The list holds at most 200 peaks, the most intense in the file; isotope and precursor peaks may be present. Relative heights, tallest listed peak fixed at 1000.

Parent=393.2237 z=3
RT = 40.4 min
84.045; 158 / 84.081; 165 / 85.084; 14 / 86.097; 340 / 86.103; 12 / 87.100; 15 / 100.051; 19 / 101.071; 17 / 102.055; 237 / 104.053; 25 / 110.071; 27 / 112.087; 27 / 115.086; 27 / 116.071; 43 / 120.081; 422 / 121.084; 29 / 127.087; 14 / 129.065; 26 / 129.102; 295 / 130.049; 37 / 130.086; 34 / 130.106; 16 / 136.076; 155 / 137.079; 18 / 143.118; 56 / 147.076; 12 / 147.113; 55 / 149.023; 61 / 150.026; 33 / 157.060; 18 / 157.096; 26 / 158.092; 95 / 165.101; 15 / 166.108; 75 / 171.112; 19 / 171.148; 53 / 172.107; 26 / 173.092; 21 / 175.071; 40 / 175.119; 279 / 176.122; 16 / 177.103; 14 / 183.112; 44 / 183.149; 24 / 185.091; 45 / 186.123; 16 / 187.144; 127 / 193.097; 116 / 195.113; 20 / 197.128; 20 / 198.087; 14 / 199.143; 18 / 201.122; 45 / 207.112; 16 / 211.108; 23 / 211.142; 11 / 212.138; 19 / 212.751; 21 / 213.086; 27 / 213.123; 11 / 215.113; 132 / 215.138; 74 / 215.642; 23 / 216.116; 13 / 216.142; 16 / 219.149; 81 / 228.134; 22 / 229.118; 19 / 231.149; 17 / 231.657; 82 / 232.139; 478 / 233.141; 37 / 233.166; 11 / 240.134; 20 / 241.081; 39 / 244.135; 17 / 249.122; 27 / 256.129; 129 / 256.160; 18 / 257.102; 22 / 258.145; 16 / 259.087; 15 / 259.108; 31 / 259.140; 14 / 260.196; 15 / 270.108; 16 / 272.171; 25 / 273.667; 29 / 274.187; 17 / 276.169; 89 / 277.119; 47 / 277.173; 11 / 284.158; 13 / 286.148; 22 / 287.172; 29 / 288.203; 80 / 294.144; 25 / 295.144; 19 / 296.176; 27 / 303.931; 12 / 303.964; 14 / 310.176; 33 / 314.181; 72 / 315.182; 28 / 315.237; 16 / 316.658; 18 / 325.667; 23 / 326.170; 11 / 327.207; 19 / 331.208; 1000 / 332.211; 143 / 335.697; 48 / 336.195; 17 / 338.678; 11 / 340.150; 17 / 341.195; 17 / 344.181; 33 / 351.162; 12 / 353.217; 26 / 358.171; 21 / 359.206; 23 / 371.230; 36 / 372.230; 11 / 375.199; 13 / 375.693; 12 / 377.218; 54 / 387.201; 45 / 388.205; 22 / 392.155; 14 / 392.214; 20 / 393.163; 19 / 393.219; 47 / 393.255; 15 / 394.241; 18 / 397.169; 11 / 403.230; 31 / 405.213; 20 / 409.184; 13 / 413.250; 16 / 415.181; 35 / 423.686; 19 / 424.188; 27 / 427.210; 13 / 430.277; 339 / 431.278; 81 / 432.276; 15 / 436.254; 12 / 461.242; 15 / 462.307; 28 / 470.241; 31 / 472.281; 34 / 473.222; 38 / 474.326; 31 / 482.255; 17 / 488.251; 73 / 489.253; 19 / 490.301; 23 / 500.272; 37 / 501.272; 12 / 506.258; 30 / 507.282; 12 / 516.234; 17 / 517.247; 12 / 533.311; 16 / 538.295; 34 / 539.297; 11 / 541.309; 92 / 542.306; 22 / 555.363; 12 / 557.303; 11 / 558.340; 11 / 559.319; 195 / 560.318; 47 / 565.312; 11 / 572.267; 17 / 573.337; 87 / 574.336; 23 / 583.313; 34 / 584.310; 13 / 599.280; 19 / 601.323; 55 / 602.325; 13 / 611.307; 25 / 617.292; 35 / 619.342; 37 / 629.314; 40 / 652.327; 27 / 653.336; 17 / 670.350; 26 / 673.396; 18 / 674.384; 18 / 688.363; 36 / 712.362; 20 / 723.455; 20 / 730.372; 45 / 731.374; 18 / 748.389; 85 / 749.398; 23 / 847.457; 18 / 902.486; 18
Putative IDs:
* FKTIEEVVGR | high
Mods: none
Formula: C53H88N14O16
Precursor mass error: -0.8 ppm
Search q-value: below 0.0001
Protein: Aldehyde dehydrogenase, mitochondrial (Aldh2, P47738)
Residues: 429-438
Stretches of unproven order: F1-K2
Fragment matches:
175.119	y1
232.139	y2
331.208	y3
166.108	y3^2
430.277	y4
559.319	y5
688.363	y6
902.486	y8
276.169	b2
377.218	b3
490.301	b4
619.342	b5
310.176	b5^2
748.389	b6
847.457	b7
158.092	y1-17
215.113	y2-17
314.181	y3-17
413.250	y4-17
541.309	y5-18
670.350	y6-18
507.282	y9-17^2
259.140	b2-17
359.206	b3-18
730.372	b6-18
462.307	a4
129.102	int. VG-28
157.096	int. VG
171.148	int. VV-28
187.144	int. TI-28
197.128	int. TI-18
199.143	int. VV
201.122	int. EV-28
211.108	int. EV-18
215.138	int. TI
229.118	int. EV
326.170	int. TIE-18
344.181	int. TIE
473.222	int. TIEE
84.045	E-18 immonium
84.081	K-17 immonium
86.097	L/I immonium
102.055	E immonium
112.087	R-17 immonium
120.081	F immonium
85.084	K-17 immonium iso1
87.100	L/I immonium iso1
121.084	F immonium iso1
130.106	int. VG-28 iso1
176.122	y1 iso1
216.116	y2-17 iso1
216.142	int. TI iso1
233.141	y2 iso1
277.173	b2 iso1
315.182	y3-17 iso1
332.211	y3 iso1
431.278	y4 iso1
560.318	y5 iso1
731.374	b6-18 iso1
749.398	b6 iso1

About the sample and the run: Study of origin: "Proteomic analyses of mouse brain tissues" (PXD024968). The material is from Mus musculus. Proteins were cut into peptides with trypsin. Fragment spectra were generated by HCD and measured on Q Exactive HF.